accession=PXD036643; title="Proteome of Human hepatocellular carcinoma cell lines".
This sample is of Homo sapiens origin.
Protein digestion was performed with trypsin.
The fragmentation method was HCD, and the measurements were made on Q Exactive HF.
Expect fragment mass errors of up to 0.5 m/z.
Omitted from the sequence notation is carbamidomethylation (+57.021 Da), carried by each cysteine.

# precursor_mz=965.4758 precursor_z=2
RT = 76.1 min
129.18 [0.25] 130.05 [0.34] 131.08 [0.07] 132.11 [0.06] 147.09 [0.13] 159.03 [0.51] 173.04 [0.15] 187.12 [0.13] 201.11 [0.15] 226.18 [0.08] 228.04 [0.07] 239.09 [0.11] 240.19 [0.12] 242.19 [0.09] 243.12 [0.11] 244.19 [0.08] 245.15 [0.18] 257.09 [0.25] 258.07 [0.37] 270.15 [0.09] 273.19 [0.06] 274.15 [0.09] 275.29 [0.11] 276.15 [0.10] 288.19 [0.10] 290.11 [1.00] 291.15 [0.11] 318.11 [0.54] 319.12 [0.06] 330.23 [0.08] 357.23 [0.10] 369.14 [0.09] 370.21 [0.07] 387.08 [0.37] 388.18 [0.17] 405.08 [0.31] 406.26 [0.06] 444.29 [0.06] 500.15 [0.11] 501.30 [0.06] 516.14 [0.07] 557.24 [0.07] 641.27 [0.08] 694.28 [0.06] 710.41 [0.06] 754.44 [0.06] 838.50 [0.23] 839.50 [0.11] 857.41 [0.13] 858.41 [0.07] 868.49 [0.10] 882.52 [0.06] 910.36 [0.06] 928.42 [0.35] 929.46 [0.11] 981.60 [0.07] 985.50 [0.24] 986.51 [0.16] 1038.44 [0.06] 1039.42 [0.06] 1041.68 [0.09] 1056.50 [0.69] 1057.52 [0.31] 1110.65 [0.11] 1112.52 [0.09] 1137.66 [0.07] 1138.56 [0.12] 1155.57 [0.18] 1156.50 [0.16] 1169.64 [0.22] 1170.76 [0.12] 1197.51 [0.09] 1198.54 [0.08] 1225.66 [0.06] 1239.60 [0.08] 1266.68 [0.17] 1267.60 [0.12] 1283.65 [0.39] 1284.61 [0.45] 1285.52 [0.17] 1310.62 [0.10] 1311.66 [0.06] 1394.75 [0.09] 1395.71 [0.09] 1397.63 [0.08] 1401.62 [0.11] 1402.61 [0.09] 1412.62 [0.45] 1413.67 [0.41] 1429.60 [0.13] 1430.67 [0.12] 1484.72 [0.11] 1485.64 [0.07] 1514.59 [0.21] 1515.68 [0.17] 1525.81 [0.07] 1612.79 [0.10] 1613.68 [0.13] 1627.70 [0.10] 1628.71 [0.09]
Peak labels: none
Potential peptides: none found